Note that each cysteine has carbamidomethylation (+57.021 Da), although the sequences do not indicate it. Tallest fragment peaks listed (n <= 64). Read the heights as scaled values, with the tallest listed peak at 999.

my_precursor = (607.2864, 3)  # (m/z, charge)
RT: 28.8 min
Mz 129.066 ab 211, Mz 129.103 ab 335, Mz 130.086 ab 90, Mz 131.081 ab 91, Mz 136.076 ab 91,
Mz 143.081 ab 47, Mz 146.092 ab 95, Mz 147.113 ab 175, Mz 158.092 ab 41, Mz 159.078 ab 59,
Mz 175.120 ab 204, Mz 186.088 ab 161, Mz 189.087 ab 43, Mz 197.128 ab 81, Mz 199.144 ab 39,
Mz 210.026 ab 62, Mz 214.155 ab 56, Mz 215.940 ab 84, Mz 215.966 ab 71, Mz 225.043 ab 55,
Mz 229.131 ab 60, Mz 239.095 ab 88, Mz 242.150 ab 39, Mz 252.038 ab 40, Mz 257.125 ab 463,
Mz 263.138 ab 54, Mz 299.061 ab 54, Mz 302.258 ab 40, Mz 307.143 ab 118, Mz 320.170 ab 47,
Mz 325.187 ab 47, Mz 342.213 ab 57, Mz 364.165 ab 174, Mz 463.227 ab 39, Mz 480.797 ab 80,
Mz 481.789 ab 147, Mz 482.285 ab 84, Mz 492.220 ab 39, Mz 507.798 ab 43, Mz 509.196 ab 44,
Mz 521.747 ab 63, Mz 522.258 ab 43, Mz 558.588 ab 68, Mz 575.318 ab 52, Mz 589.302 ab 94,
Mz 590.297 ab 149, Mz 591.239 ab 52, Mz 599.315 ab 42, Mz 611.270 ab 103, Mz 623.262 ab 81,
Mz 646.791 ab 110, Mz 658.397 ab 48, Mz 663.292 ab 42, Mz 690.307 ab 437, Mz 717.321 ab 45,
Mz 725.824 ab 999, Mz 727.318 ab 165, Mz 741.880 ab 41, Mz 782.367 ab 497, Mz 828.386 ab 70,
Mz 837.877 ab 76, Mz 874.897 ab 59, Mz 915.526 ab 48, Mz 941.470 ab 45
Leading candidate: AGQIASAPRTEDCVGCK
Probability: 99%
Calculated mass: 1818.8353 Da | Explained intensity: 64% | Organism: Ectocarpus siliculosus | Stretches of unproven order: P8-D12
Peak identities:
Mz 129.066 ab 211 ion b(2), Mz 129.103 ab 335 ion y(1)-18, Mz 130.086 ab 90 ion y(1)-17, Mz 131.081 ab 91 ion int(AS-28), Mz 136.076 ab 91 ion ?,
Mz 143.081 ab 47 ion ?, Mz 146.092 ab 95 ion ?, Mz 147.113 ab 175 ion y(1), Mz 158.092 ab 41 ion int(GQ-28), Mz 159.078 ab 59 ion int(AS),
Mz 175.120 ab 204 ion ?, Mz 186.088 ab 161 ion int(GQ), Mz 189.087 ab 43 ion ?, Mz 197.128 ab 81 ion ?, Mz 199.144 ab 39 ion ?,
Mz 210.026 ab 62 ion ?, Mz 214.155 ab 56 ion int(QI-28), Mz 215.940 ab 84 ion ?, Mz 215.966 ab 71 ion ?, Mz 225.043 ab 55 ion ?,
Mz 229.131 ab 60 ion a(3), Mz 239.095 ab 88 ion ?, Mz 242.150 ab 39 ion int(QI), Mz 252.038 ab 40 ion ?, Mz 257.125 ab 463 ion b(3),
Mz 263.138 ab 54 ion ?, Mz 299.061 ab 54 ion ?, Mz 302.258 ab 40 ion ?, Mz 307.143 ab 118 ion y(2), Mz 320.170 ab 47 ion ?,
Mz 325.187 ab 47 ion ?, Mz 342.213 ab 57 ion ?, Mz 364.165 ab 174 ion y(3), Mz 463.227 ab 39 ion y(4), Mz 480.797 ab 80 ion ?,
Mz 481.789 ab 147 ion ?, Mz 482.285 ab 84 ion ?, Mz 492.220 ab 39 ion ?, Mz 507.798 ab 43 ion ?, Mz 509.196 ab 44 ion ?,
Mz 521.747 ab 63 ion ?, Mz 522.258 ab 43 ion ?, Mz 558.588 ab 68 ion ?, Mz 575.318 ab 52 ion ?, Mz 589.302 ab 94 ion ?,
Mz 590.297 ab 149 ion b(12)-18(2+), Mz 591.239 ab 52 ion ?, Mz 599.315 ab 42 ion b(7), Mz 611.270 ab 103 ion y(10)(2+), Mz 623.262 ab 81 ion y(5),
Mz 646.791 ab 110 ion y(11)(2+), Mz 658.397 ab 48 ion ?, Mz 663.292 ab 42 ion ?, Mz 690.307 ab 437 ion y(12)(2+), Mz 717.321 ab 45 ion ?,
Mz 725.824 ab 999 ion y(13)(2+), Mz 727.318 ab 165 ion ?, Mz 741.880 ab 41 ion ?, Mz 782.367 ab 497 ion y(14)(2+), Mz 828.386 ab 70 ion ?,
Mz 837.877 ab 76 ion y(15)-17(2+), Mz 874.897 ab 59 ion y(16)(2+), Mz 915.526 ab 48 ion ?, Mz 941.470 ab 45 ion ?

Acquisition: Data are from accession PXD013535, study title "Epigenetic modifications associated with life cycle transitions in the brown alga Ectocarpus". In terms of species, the sample is from Ectocarpus siliculosus. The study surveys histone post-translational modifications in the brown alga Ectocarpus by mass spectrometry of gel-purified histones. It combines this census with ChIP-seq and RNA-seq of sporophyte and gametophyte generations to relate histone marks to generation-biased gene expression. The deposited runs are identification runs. Sample details: strain: Ec32; material: histones from isolated nuclei; extract: acid-extracted histones, SDS-PAGE gel band, protease digest. Digested with trypsin. Data were collected with HCD fragmentation on Q Exactive HF-X.